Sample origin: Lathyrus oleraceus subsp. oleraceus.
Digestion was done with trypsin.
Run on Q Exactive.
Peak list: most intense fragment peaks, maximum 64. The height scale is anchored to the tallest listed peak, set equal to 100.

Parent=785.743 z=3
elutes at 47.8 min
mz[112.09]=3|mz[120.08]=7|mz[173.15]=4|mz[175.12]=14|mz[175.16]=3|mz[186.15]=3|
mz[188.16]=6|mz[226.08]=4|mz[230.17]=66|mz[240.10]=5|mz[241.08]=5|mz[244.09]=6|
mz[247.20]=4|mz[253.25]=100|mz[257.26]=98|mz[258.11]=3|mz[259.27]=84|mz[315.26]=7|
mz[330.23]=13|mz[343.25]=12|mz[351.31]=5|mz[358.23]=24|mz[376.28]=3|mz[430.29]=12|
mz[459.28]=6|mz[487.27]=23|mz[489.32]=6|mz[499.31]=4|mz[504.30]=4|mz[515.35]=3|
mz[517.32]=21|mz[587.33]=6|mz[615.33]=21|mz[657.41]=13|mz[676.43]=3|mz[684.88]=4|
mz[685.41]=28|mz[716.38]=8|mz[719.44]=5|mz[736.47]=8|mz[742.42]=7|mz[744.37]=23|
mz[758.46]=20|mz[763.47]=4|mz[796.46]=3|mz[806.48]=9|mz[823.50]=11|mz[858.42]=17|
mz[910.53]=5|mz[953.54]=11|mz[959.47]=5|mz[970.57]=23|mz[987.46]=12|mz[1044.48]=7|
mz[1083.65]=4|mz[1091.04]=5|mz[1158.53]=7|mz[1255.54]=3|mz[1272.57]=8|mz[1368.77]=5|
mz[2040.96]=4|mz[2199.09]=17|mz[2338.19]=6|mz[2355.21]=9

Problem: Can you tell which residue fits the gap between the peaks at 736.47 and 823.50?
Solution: Measured gap 87.03 versus residue mass 87.03: a match to serine (S).

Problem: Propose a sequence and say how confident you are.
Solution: (tmt)-QEQENEGNNIFSGFK(tmt)R
Probability correct: 0.99
Other candidates: nothing close

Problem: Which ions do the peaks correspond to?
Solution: intact tag = 230.17; b1 = 358.23; y6 = 970.57; b4 = 744.37; b2 = 487.27; b3 = 615.33; b5 = 858.42; y1 = 175.12; a1 = 330.23; b6 = 987.46; y5 = 823.50; y6-NH3 = 953.54; prec = 2355.21; y5-NH3 = 806.48; y4 = 736.47; b9 = 1272.57; a4 = 716.38; b7 = 1044.48; b8 = 1158.53; immonium F = 120.08; a3 = 587.33; a2 = 459.28; y4-NH3 = 719.44; y10 = 1368.77; a6 = 959.47; y10++ = 684.88; y7 = 1083.65; y2-NH3 = 515.35; b9-NH3 = 1255.54; immonium R-NH3 = 112.09

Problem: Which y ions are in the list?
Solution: y1, y4, y5, y6, y7 and y10.